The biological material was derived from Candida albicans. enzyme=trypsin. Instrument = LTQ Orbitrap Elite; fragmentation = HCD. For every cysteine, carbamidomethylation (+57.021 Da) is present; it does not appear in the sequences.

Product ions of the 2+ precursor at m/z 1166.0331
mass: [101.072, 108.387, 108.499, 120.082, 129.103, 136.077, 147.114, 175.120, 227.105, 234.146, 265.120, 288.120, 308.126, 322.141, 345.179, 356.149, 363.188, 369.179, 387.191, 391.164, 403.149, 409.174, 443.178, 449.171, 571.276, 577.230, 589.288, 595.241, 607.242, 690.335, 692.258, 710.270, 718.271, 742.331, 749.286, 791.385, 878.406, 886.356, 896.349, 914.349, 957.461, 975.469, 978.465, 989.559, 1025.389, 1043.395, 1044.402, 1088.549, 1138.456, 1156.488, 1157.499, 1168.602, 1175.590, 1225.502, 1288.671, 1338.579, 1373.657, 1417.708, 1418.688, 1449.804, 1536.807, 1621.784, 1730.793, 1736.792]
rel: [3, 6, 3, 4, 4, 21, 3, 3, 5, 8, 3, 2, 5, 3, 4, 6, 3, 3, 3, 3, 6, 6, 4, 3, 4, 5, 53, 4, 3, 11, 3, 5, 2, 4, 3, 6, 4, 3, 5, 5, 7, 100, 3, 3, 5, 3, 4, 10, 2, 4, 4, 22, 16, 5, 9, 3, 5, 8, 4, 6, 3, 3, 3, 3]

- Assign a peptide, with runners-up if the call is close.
  * SGYTGEDGFELSIPSTTPEESK, near certain

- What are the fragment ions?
  y1 +K = 147.114, y2 +S = 234.146, y3 +E = 363.188, y5 +PE = 589.288, y6 +T = 690.335, y7 +T = 791.385, y8 +S = 878.406, y9 +P = 975.469, y10 +I = 1088.549, y11 +S = 1175.590, y12 +L = 1288.671, y13 +E = 1417.708, y15 +GF = 1621.784, b3 +SGY = 308.126, b4 +T = 409.174, b6 +GE = 595.241, b7 +D = 710.270, b9 +GF = 914.349, b10 +E = 1043.395, b11 +L = 1156.488, y1-H2O = 129.103, y3-H2O = 345.179, y5-H2O = 571.276, y9-H2O = 957.461, b4-H2O = 391.164, b6-H2O = 577.230, b7-H2O = 692.258, b8-H2O = 749.286, b9-H2O = 896.349, b10-H2O = 1025.389, b11-H2O = 1138.456, b12-H2O = 1225.502, b13-H2O = 1338.579, prec-NH3 2+ = 1157.499, internal PE = 227.105, internal YT = 265.120, internal TGE = 288.120, internal GYT = 322.141, internal PEE = 356.149, internal PSTT = 387.191, internal TGED = 403.149, internal PEES = 443.178, internal EDGF = 449.171, imm(F) = 120.082, imm(Y) = 136.077, b10 13C = 1044.402

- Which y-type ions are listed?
  y1, y2, y3, y5, y6, y7, y8, y9, y10, y11, y12, y13 and y15.

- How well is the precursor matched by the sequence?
  Error +3.4 ppm vs. calculated m/z 1166.0292.